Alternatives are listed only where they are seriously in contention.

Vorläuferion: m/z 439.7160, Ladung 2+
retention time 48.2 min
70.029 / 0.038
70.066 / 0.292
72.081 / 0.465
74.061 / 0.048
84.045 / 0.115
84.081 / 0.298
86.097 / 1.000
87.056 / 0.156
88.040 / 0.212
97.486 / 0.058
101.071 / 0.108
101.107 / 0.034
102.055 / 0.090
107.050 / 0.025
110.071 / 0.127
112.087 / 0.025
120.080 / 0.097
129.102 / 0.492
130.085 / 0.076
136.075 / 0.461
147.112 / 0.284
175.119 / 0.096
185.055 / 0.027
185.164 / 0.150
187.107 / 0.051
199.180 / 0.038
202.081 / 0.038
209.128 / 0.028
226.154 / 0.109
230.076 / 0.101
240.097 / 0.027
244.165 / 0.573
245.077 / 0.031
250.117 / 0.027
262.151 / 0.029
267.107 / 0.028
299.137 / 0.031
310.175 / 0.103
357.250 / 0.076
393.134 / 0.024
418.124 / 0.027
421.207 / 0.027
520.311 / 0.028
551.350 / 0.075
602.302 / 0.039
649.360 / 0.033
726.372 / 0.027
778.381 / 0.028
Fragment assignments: [(147.112, "y1 +K"), (244.165, "y2 +P"), (357.250, "y3 +L"), (520.311, "y4 +Y"), (649.360, "y5 +E"), (230.076, "b2 +ND"), (129.102, "y1-H2O"), (130.085, "y1-NH3"), (226.154, "y2-H2O"), (87.056, "a1"), (202.081, "a2"), (245.077, "int DE"), (70.066, "immonium P"), (84.045, "immonium E-H2O"), (84.081, "immonium K-NH3"), (86.097, "immonium L/I"), (88.040, "immonium D"), (101.107, "immonium K"), (102.055, "immonium E"), (136.075, "immonium Y")]
Hits:
1. NDEYLPK	99%
PTMs: none
Chemical formula: C39H59N9O14
Mass error: -0.8 ppm
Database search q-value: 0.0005
Taxon: Saccharomyces cerevisiae
Order taken from the database: N1-D2

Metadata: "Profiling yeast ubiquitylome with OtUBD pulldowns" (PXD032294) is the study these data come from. Derived from Saccharomyces cerevisiae. Conditions of this sample: material: whole cell lysate, affinity pulldown eluate; medium: YPD; time: mid-exponential phase. The proteins had been digested by trypsin. Run on Q Exactive.